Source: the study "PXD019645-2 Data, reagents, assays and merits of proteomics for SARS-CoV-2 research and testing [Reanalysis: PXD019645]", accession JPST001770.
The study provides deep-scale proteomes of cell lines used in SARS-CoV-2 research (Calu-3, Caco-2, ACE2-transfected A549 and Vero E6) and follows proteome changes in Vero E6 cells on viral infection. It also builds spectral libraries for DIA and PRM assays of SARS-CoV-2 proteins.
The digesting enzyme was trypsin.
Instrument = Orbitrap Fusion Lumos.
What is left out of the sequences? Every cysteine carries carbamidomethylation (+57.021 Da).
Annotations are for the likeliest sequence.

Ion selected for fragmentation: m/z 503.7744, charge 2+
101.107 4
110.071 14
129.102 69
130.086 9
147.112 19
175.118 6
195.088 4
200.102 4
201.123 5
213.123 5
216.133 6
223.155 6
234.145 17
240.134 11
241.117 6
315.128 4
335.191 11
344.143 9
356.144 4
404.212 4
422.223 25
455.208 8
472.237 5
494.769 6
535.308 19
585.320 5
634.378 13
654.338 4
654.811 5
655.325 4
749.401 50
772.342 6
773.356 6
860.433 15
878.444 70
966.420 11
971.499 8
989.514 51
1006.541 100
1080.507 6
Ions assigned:
101.107 → a1
129.102 → y1-H2O
130.086 → y1-NH3
147.112 → y1
201.123 → int(LS)
216.133 → y2-H2O
234.145 → y2
240.134 → b2-H2O
241.117 → b2-NH3
335.191 → y3
344.143 → int(EDV)
356.144 → b3-NH3
404.212 → y4-H2O
422.223 → y4
455.208 → b4-NH3
472.237 → b4
494.769 → p-H2O++
535.308 → y5
585.320 → b5
634.378 → y6
654.338 → b6-H2O
655.325 → b6-NH3
749.401 → y7
860.433 → b8
878.444 → y8
1006.541 → p
Call: KEDVLSTSK
Conf.: 99%
PTMs: none
Molecular formula: C42H75N11O17
Calculated monoisotopic mass: 1005.5342 Da
Backbone bonds with an ion: 8 of 8
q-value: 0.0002
Order taken from the database: none